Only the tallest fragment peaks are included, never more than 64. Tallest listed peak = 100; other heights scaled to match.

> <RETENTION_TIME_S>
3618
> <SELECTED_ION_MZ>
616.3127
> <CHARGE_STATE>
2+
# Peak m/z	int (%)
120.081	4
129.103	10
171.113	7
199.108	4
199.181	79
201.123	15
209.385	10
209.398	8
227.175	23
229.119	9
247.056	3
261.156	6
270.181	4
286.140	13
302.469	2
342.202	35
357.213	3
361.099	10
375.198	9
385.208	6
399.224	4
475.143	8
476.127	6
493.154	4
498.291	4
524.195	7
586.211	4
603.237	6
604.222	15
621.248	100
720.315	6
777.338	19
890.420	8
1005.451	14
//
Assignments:
y2 +NK	261.16
y3 +N	375.20
y4 +C(mmts)	524.20
y5 +P	621.25
y6 +V	720.32
y7 +G	777.34
y8 +I	890.42
y9 +D	1005.45
b2 +LI	227.18
b3 +D	342.20
y1-18	129.10
y5-17	604.22
a2	199.18
int IG	171.11
int ID-28	201.12
int ID	229.12
int PC(mmts)	247.06
int IGV	270.18
int DIG	286.14
int PC(mmts)N	361.10
int DIGV	385.21
int IDIG	399.22
int PC(mmts)NN	475.14
Candidates:
#1 LIDIGVPC(mmts)NNK (confidence 0.99)
Modified residues: methylthio (MMTS) blocking on C8 | Chemical formula: C52H90N14O16S2 | Monoisotopic mass: 1230.6101 Da | Error: +0.6 ppm | Explained intensity: 88% | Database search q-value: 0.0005 | Protein's organism: Caenorhabditis elegans

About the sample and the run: Species listed for the study: Caenorhabditis elegans and Homo sapiens. Sample details: material: whole worms; genotype: HA::PAQR-2 (endogenous tag); extract: anti-HA immunoprecipitate; method: Q Exactive HF, HCD. Proteins were cut into peptides with trypsin. Fragmentation was carried out by HCD.